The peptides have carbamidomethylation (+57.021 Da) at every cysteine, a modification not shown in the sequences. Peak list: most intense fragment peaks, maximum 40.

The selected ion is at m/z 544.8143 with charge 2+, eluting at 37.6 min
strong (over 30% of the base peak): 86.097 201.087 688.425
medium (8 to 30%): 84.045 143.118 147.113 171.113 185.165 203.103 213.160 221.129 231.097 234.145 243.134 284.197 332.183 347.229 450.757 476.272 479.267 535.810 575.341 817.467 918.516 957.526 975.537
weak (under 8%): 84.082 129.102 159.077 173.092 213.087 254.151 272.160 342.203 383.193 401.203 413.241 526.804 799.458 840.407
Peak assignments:
| m/z | ion |
|---|---|
| 147.113 | y1+ |
| 234.145 | y2+ |
| 347.229 | y3+ |
| 476.272 | y4+ |
| 575.341 | y5+ |
| 688.425 | y6+ |
| 817.467 | y7+ |
| 918.516 | y8+ |
| 975.537 | y9+ |
| 171.113 | b2+ |
| 272.160 | b3+ |
| 401.203 | b4+ |
| 129.102 | y1-H2O+ |
| 799.458 | y7-H2O+ |
| 450.757 | y8-H2O++ |
| 957.526 | y9-H2O+ |
| 479.267 | y9-H2O++ |
| 254.151 | b3-H2O+ |
| 383.193 | b4-H2O+ |
| 143.118 | a2+ |
| 535.810 | parent-H2O++ |
| 159.077 | internal GT |
| 185.165 | internal LV-CO |
| 203.103 | internal TE-CO |
| 213.087 | internal TE-H2O |
| 213.160 | internal LV |
| 231.097 | internal TE |
| 243.134 | internal EL |
| 342.203 | internal ELV |
| 84.045 | imm E-H2O |
| 84.082 | imm K-NH3 |
| 86.097 | imm L/I |
Peptide candidates:
  LGTELVELSK (prob. 0.99)
Mods: none | Molecular formula: C48H85N11O17 | Theoretical neutral mass: 1087.6125 Da | Precursor error: +1.4 ppm | Matched intensity: 85% | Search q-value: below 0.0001 | Measured neutral mass: 1087.614 Da | Order taken from the database: none

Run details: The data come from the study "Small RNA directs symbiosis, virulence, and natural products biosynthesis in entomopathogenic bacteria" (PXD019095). In terms of species, the sample is from Photorhabdus laumondii. The enzyme used for digestion was trypsin. For these measurements the instrument was Q Exactive.